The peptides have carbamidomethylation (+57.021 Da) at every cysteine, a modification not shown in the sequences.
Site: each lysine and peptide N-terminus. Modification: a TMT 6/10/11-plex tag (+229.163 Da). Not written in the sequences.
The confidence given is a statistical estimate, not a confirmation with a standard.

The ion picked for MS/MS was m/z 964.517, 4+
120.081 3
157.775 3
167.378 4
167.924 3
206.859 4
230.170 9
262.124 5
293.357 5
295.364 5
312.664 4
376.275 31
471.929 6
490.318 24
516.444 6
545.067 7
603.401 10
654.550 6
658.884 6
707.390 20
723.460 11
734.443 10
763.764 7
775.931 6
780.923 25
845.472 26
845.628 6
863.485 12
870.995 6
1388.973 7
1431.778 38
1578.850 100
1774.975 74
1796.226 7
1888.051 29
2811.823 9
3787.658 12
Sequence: GKEDLQTNSFPVLLTQGLESNDFEMLNK (prob. 0.90)
PTMs: only the fixed ones; Formula: C162[13C]12H279N38[15N]3O54S; Explained intensity: 75%; Bonds covered: 9 of 27; Observed mass: 3854.039 Da
Ion assignments: 376.28 is y(1), 490.32 is y(2), 603.40 is y(3), 734.44 is y(4), 863.49 is y(5), 1431.78 is b(9), 1578.85 is b(10), 1774.98 is b(12), 1888.05 is b(13), 845.47 is y(5)-H2O, 707.39 is b(9)-H2O++, 780.92 is b(10)-H2O++, 120.08 is imm. F, 230.17 is whole tag

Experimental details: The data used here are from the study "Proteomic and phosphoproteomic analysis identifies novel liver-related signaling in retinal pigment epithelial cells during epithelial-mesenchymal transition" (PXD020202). Source species: Homo sapiens. Sample conditions: strain: hiPSC-derived retinal pigment epithelium (from IMR-90 fibroblast iPSCs); material: cells. Cleaved with trypsin. The measurements were made on Q Exactive. The peak lists were processed by MaxQuant, which moves fragments of known charge to their 1+ m/z.